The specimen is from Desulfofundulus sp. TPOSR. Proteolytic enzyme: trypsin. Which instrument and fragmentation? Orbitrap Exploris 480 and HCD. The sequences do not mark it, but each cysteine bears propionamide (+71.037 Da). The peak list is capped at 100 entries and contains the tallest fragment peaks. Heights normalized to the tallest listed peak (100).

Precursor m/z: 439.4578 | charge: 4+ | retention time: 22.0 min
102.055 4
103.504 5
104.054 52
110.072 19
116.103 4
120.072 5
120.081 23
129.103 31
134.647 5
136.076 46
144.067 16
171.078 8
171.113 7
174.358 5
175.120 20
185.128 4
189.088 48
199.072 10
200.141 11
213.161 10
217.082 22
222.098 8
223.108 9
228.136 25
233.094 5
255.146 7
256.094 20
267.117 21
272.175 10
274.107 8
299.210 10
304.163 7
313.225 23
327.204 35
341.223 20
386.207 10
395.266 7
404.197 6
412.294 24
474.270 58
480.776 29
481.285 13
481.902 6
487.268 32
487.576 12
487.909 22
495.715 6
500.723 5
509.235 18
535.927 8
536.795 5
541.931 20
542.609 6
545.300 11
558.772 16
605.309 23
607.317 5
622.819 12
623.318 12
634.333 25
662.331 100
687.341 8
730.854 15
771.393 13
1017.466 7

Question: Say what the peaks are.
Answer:
102.06,E immonium
104.05,M immonium
110.07,H immonium
120.08,F immonium
136.08,Y immonium
175.12,y1
255.15,y2-NH3
267.12,a2
272.18,y2
386.21,y6++
487.27,y4
487.58,y12+++
500.72,y8-NH3++
509.24,y8++
541.93,y13+++
558.77,y9++
622.82,y10++
623.32,y10++ isotope
634.33,y5
687.34,y11++
730.85,y12++
771.39,y6
1017.47,y8

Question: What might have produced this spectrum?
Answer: MYSEKVMDHFTNPR
Estimated probability: 99%
Other candidates: none in contention

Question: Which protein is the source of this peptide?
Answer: Nitrogen fixation protein NifU (SAMN02745219_02286, A0A1M6IDA3, Desulfofundulus thermosubterraneus), residues 1 to 14.